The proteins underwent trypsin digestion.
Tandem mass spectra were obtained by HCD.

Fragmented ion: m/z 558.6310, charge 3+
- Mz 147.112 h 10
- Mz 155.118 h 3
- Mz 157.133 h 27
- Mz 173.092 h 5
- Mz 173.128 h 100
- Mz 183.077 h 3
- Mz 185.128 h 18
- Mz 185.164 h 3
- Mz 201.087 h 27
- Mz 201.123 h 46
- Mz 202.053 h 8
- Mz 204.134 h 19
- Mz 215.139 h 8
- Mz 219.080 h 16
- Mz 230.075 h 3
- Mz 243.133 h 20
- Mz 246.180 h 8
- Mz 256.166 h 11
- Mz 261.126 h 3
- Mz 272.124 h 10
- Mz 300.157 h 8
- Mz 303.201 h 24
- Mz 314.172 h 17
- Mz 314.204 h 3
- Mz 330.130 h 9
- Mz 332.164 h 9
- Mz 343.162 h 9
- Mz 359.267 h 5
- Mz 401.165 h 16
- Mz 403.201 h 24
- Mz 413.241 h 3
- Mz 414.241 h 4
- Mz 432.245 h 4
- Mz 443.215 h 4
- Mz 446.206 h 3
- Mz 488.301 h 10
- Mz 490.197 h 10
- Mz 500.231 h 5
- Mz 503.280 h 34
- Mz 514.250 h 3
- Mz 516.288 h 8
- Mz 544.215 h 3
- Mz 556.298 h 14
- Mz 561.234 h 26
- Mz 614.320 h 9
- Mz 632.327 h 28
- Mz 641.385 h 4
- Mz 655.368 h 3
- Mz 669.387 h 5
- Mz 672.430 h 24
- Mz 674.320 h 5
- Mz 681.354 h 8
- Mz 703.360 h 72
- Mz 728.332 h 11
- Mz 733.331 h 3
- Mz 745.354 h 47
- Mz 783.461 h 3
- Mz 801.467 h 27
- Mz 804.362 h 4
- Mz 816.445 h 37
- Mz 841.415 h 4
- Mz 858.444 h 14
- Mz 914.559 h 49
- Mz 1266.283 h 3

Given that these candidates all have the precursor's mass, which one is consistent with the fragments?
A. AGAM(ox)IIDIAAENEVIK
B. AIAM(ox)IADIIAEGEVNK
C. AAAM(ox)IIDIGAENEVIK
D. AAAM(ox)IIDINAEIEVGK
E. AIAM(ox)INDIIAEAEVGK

Result: E, AIAM(ox)INDIIAEAEVGK. A count of matched b and y ions gives 3 for A, 5 for B, 3 for C, 4 for D and 14 for E.

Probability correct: 99%
Peak annotations: [(703.360, "y(7)"), (745.354, "b(7)"), (816.445, "y(8)"), (503.280, "y(5)"), (632.327, "y(6)"), (157.133, "a(2)"), (201.087, "int. AE"), (303.201, "y(3)"), (403.201, "b(4)"), (204.134, "y(2)"), (185.128, "b(2)"), (314.172, "int. IAE"), (401.165, "int. AEAE"), (219.080, "int. AM(ox)"), (858.444, "b(8)"), (256.166, "b(3)"), (728.332, "b(7)-NH3"), (490.197, "int. M(ox)IND"), (272.124, "int. AEA"), (147.112, "y(1)"), (343.162, "int. IND"), (614.320, "y(6)-H2O"), (332.164, "int. IAM(ox)"), (330.130, "int. EAE"), (300.157, "int. AEV"), (681.354, "b(7)-CH4SO"), (516.288, "b(5)"), (173.092, "int. AE-CO"), (841.415, "b(8)-NH3"), (432.245, "y(4)"), (261.126, "int. M(ox)I"), (230.075, "int. ND"), (413.241, "int. DIIA"), (183.077, "int. AE-H2O"), (446.206, "int. AM(ox)IN")]
Another precursor seems to contribute: TVLEIAELVK (2+, m/z 557.84): b(2) 201.123, y(2) 246.180, y(3) 359.267, y(6) 672.430, y(7) 801.467, y(8) 914.559